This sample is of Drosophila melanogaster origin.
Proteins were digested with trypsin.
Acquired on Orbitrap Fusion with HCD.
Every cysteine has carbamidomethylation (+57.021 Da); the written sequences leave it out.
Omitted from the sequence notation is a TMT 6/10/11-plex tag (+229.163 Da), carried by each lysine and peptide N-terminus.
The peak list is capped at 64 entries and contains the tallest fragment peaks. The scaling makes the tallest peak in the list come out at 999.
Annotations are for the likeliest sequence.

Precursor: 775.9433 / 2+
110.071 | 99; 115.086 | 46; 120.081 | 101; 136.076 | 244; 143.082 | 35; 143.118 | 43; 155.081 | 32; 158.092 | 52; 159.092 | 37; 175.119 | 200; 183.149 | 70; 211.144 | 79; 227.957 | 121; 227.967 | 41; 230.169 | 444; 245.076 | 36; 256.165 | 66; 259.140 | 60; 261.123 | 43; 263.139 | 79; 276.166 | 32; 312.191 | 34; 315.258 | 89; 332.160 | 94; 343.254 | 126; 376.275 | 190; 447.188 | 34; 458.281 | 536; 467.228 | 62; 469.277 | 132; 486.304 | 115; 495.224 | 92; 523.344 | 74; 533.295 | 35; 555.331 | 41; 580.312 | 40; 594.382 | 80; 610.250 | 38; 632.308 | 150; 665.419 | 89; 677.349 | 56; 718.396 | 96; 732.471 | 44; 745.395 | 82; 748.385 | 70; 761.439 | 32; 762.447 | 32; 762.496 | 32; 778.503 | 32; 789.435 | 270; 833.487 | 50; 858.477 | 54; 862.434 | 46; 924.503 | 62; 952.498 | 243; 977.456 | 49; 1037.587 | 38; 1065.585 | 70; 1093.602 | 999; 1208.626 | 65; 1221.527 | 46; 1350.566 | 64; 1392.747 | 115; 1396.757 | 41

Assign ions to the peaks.
175.119: y1 | 276.166: y2 | 486.304: y4 | 762.447: y6 | 833.487: y7 | 1093.602: y9 | 1208.626: y10 | 343.254: b1 | 458.281: b2 | 555.331: b3 | 718.396: b4 | 789.435: b5 | 952.498: b6 | 1065.585: b7 | 158.092: y1-NH3 | 259.140: y2-NH3 | 469.277: y4-NH3 | 315.258: a1 | 761.439: a5 | 924.503: a6 | 1037.587: a7 | 183.149: internal IP-CO | 211.144: internal IP | 261.123: internal PY | 312.191: internal PLT | 332.160: internal PYA | 447.188: internal DPYA | 495.224: internal PYAY | 136.076: imm(Y) | 230.169: cleaved tag

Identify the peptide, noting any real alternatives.
LDPYAYIPLTR (prob. 99%)

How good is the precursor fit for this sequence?
Calculated m/z: 775.9426; error: +0.9 ppm.